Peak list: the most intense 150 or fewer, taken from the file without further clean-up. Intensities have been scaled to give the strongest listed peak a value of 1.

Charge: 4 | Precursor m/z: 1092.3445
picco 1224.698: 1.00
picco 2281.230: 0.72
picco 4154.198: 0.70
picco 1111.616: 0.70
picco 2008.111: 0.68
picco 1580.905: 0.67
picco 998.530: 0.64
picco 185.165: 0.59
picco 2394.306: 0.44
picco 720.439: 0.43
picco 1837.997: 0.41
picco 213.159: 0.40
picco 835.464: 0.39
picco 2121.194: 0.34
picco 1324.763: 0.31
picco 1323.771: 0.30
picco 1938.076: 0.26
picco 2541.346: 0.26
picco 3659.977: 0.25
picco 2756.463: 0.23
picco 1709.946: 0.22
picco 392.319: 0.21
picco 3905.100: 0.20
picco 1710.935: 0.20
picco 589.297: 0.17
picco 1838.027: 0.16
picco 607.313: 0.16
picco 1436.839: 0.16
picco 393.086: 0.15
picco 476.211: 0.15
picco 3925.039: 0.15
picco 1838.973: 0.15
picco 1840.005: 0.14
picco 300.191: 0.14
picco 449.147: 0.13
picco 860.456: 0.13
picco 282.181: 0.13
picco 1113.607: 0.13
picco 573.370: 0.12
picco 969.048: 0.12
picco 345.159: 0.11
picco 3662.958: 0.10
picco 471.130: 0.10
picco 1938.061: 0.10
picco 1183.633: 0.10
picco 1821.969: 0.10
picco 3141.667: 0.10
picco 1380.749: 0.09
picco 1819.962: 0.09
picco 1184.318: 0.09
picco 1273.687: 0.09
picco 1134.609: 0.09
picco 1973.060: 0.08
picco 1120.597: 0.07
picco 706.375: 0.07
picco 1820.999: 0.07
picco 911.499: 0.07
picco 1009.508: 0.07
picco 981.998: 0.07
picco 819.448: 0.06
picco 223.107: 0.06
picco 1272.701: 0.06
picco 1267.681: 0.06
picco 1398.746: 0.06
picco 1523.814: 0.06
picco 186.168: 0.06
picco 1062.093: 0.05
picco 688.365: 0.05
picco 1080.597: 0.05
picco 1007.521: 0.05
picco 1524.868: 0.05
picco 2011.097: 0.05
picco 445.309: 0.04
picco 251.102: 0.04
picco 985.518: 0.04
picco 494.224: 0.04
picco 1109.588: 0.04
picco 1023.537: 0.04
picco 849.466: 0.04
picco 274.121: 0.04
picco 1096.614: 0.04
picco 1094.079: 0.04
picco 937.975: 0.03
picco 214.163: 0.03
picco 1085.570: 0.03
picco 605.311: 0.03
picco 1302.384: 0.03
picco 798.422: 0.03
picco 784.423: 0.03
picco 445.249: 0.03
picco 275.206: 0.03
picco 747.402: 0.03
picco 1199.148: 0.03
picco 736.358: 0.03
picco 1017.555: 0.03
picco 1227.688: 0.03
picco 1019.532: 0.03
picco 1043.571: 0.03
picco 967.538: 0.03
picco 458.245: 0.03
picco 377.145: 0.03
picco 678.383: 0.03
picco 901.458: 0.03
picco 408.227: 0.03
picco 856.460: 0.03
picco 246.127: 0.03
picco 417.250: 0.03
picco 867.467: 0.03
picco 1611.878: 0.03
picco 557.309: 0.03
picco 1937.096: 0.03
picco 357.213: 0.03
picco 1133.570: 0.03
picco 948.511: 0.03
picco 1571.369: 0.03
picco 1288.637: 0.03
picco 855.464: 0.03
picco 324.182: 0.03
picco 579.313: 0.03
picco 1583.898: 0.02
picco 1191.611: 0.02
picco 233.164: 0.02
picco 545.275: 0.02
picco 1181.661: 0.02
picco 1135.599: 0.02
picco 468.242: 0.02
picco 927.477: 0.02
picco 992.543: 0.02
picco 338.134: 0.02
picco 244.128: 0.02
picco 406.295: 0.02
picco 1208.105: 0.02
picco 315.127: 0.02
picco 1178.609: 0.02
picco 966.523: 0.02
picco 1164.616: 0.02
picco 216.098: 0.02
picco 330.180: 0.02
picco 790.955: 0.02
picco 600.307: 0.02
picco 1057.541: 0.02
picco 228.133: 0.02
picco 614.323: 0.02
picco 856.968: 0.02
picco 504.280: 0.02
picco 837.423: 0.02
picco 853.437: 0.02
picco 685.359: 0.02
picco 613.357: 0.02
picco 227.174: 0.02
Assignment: LVSYSGVLFFLKQQSQFLC(cam)LAVQEGSLVLLYDFGAGLKK (firm, 99%)
Share of listed intensity explained: 68%
Bonds covered: 27 of 38
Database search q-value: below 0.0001
Fragment ions: y(2) 275.206, y(4) 445.309, y(6) 573.370, y(7) 720.439, y(8) 835.464, y(9) 998.530, y(10) 1111.616, y(11) 1224.698, y(12) 1323.771, y(13) 1436.839, y(15) 1580.905, y(15)²⁺ 790.955, y(16) 1709.946, y(16)²⁺ 855.464, y(17) 1837.997, y(18) 1937.096, y(18)²⁺ 969.048, y(19) 2008.111, y(20) 2121.194, y(21) 2281.230, y(22) 2394.306, y(23) 2541.346, y(25) 2756.463, y(37) 4154.198, b(2) 213.159, b(3) 300.191, b(6) 607.313, b(7) 706.375, b(9) 966.523, b(10) 1113.607, b(15)²⁺ 849.466, b(17) 1973.060, b(18)²⁺ 1043.571, y(17)-NH3 1820.999, y(32)-H2O²⁺ 1821.969, b(3)-H2O 282.181, b(4)-H2O 445.249, b(6)-H2O 589.297, b(7)-H2O 688.365, b(9)-H2O 948.511, a(2) 185.165, a(6) 579.313, a(7) 678.383, internal QS 216.098, internal SY-CO 223.107, internal LL 227.174, internal VQ 228.133, internal SGV 244.128, internal LC(cam)-CO 246.127, internal SY 251.102, internal LC(cam) 274.121, internal QEG 315.127, internal SYS 338.134, internal C(cam)LA 345.159, internal SGVL 357.213, internal LFF 408.227, internal GVLF 417.250, internal LC(cam)LA 458.245, a(2) 13C 186.168, b(2) 13C 214.163, y(16) 13C 1710.935

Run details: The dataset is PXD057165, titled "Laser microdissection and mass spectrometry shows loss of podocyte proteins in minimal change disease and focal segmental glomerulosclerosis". The sample was sourced from Homo sapiens. Sample conditions: material: kidney glomeruli (laser-microdissected, FFPE biopsy); clinical group: membranous nephropathy. The enzyme used for digestion was trypsin. Tandem mass spectra were obtained on Q Exactive.